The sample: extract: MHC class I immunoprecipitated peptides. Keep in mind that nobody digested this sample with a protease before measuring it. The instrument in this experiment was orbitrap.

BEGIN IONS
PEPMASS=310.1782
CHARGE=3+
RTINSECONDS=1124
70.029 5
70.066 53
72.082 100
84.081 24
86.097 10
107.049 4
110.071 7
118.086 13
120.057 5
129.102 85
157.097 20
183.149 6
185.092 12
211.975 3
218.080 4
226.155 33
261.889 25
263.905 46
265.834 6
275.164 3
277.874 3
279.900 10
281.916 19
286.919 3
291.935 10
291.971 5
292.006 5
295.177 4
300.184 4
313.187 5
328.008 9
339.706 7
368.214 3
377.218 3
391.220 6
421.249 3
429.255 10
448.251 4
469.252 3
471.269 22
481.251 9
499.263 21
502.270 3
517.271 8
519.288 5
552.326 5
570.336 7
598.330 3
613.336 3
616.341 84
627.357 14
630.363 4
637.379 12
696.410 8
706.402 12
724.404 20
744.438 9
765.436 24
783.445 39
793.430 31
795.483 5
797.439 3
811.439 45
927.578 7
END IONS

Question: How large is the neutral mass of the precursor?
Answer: 927.513 Da. Working: subtract the proton mass 1.00728 from the m/z, then multiply by 3.

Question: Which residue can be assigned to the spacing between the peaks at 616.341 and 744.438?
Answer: The peaks are 128.097 apart, matching lysine (K) with residue mass 128.095.

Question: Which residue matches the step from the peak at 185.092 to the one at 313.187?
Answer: Between the peaks lies a gap of 128.095, matching lysine (K), for which the residue mass is 128.095.

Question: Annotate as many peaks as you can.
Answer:
y1 +V 118.086
y4 +RSS 448.251
y5 +A 519.288
y6 +P 616.341
y7 +K 744.438
y8^2 +P 421.249
b2 +SP 185.092
b3 +K 313.187
b3^2 157.097
b6 +PAR 637.379
b7 +S 724.404
b8 +S 811.439
y6-H2O 598.330
b3-H2O 295.177
b7-H2O 706.402
b8-H2O 793.430
a7 696.410
a8 783.445
int(PK) 226.155
int(PARSS) 499.263
P immonium 70.066
V immonium 72.082
K-NH3 immonium 84.081

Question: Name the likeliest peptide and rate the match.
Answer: SPKPARSSV
Estimated probability: 99%